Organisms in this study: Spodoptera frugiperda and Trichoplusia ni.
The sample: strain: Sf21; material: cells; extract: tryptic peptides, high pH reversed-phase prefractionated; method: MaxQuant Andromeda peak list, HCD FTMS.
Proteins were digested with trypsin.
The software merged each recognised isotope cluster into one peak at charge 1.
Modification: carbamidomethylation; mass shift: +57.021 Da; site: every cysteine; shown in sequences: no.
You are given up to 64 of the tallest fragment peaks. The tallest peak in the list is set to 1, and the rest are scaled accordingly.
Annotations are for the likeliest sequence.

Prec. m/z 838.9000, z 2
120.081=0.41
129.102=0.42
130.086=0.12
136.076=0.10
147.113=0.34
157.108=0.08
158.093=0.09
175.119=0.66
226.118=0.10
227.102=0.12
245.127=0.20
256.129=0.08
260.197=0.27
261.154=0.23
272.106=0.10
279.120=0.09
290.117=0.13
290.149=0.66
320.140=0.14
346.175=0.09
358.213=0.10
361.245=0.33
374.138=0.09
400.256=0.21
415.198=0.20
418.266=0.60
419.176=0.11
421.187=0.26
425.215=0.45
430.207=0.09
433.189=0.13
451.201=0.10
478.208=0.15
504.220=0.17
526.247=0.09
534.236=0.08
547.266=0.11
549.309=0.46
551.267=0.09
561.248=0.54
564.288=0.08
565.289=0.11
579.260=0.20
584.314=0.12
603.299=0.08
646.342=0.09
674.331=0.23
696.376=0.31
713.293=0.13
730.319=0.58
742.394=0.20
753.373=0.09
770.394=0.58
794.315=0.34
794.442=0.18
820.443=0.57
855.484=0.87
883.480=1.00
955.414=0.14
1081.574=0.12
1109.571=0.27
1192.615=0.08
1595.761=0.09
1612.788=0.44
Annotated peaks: y1 (147.11) | y2 (261.15) | y3 (421.19) | y6 (794.32) | b5 (584.31) | b6 (770.39) | b7 (883.48) | b9 (1109.57) | y1-H2O (129.10) | y1-NH3 (130.09) | y4-CH4SO (504.22) | y6-CH4SO (730.32) | b6-NH3 (753.37) | b10-CH4SO (1192.62) | a6 (742.39) | a7 (855.48) | a9 (1081.57) | internal PEM[Oxidation] (374.14)
Sequence: RQEVAWIPEM[Oxidation]CNK
Estimated confidence: 99%
PTMs: oxidation on M10
Chemical formula: C71H113N21O22S2
Matched intensity: 38%
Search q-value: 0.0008
Precursor neutral mass: 1675.785 Da
Residues the ladder does not order: R1-A5, P8-E9